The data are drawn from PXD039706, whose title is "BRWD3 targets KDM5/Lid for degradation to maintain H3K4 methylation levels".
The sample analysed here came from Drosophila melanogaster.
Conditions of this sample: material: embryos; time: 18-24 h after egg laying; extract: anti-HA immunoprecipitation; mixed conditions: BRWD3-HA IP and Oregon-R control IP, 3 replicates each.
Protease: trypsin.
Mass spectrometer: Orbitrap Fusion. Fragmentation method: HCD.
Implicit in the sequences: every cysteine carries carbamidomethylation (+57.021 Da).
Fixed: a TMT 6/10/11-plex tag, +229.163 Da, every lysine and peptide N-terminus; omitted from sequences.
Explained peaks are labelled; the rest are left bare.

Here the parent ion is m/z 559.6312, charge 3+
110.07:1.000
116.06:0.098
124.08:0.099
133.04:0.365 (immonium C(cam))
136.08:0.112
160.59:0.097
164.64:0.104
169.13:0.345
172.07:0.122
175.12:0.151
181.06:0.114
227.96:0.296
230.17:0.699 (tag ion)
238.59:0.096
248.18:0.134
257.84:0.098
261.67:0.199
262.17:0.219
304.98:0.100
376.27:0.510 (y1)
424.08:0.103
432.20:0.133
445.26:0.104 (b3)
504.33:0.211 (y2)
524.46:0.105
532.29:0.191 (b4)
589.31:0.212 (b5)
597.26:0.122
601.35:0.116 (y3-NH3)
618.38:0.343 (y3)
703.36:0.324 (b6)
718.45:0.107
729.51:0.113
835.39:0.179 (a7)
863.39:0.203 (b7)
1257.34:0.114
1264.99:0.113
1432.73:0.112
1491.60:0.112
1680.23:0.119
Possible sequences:
* SAGSGNCPVNQK, very strong
Mods: only the fixed ones; Bond coverage: 8 of 11; Measured neutral mass: 1675.872 Da; Order not fixed by the main ion series: S1-G3, P8-V9